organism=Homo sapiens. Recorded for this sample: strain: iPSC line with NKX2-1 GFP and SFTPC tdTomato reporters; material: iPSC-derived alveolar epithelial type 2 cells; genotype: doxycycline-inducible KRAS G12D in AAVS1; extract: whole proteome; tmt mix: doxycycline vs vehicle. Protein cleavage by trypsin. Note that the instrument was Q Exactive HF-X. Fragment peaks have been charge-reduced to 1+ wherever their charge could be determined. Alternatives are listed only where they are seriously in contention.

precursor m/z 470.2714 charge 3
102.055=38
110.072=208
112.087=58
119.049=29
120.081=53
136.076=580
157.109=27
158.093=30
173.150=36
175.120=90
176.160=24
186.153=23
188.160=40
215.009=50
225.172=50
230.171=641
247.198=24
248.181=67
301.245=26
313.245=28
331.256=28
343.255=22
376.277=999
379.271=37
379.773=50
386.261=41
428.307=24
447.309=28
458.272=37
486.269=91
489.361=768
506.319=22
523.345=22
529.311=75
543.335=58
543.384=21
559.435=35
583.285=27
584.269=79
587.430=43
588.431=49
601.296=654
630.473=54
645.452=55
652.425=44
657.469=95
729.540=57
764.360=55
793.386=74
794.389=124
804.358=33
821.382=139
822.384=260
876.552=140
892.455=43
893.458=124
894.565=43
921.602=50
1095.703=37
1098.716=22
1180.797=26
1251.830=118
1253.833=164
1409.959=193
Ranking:
#1 RLSEDYGVLK[TMT6plex] (99%)
Modified residues: a TMT 6/10/11-plex tag on K10 | Elemental formula: C60[13C]4H106N15[15N]O19 | Intensity explained: 60% | Protein match: Peroxiredoxin-2 (PRDX2, P32119) | Residues: 110-119
Peak labels:
102.055=38 imm(E)
110.072=208 unassigned
112.087=58 imm(R-17)
119.049=29 unassigned
120.081=53 unassigned
136.076=580 imm(Y)
157.109=27 unassigned
158.093=30 unassigned
173.150=36 unassigned
175.120=90 unassigned
176.160=24 unassigned
186.153=23 unassigned
188.160=40 unassigned
215.009=50 unassigned
225.172=50 unassigned
230.171=641 tag ion
247.198=24 unassigned
248.181=67 unassigned
301.245=26 unassigned
313.245=28 unassigned
331.256=28 unassigned
343.255=22 unassigned
376.277=999 y1
379.271=37 unassigned
379.773=50 unassigned
386.261=41 unassigned
428.307=24 unassigned
447.309=28 unassigned
458.272=37 a4
486.269=91 b4
489.361=768 y2
506.319=22 unassigned
523.345=22 unassigned
529.311=75 unassigned
543.335=58 unassigned
543.384=21 unassigned
559.435=35 unassigned
583.285=27 b5-18
584.269=79 b5-17
587.430=43 unassigned
588.431=49 y3
601.296=654 b5
630.473=54 unassigned
645.452=55 y4
652.425=44 unassigned
657.469=95 unassigned
729.540=57 unassigned
764.360=55 b6
793.386=74 a7
794.389=124 unassigned
804.358=33 b7-17
821.382=139 b7
822.384=260 unassigned
876.552=140 unassigned
892.455=43 unassigned
893.458=124 unassigned
894.565=43 unassigned
921.602=50 unassigned
1095.703=37 unassigned
1098.716=22 unassigned
1180.797=26 unassigned
1251.830=118 unassigned
1253.833=164 unassigned
1409.959=193 unassigned